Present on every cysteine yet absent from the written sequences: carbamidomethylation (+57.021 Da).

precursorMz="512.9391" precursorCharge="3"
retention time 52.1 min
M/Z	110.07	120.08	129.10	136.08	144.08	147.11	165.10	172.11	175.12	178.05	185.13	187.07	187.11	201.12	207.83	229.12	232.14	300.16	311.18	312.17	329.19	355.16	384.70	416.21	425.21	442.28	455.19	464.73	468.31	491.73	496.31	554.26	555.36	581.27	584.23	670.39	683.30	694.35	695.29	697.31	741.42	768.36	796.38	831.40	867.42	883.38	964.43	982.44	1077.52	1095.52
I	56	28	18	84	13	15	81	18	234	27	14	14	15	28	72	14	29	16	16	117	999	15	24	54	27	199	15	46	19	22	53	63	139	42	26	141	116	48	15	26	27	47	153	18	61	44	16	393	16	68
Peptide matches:
- VSTHEELADLIPGR	99%
Modifications: none
Formula: C66H109N19O23
Monoisotopic mass: 1535.7944 Da
Bond coverage: 11 of 13
Source protein: Lrp/AsnC family transcriptional regulator (RAM_11230, A0A9R0U7K5)
Position in protein: 46-59
Species: Amycolatopsis mediterranei
Measured neutral mass: 1535.795 Da
Ion assignments: immonium H at 110.07 | y3++ at 165.10 | y1 at 175.12 | internal LA at 185.13 | internal AD at 187.07 | b2 at 187.11 | internal DL-CO at 201.12 | internal DL at 229.12 | y2 at 232.14 | internal LAD at 300.16 | y3-H2O at 311.18 | y3-NH3 at 312.17 | y3 at 329.19 | b4 at 425.21 | y4 at 442.28 | b9++ at 491.73 | b5 at 554.26 | y5 at 555.36 | y6 at 670.39 | b6 at 683.30 | y7 at 741.42 | b7 at 796.38 | b8 at 867.42 | b9-H2O at 964.43 | b9 at 982.44 | b10-H2O at 1077.52 | b10 at 1095.52

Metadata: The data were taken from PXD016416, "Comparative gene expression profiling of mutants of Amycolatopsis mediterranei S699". The sample was obtained from Amycolatopsis mediterranei S699. Recorded for this sample: material: cells. The peptides result from digestion with trypsin. The spectra were recorded on Q Exactive.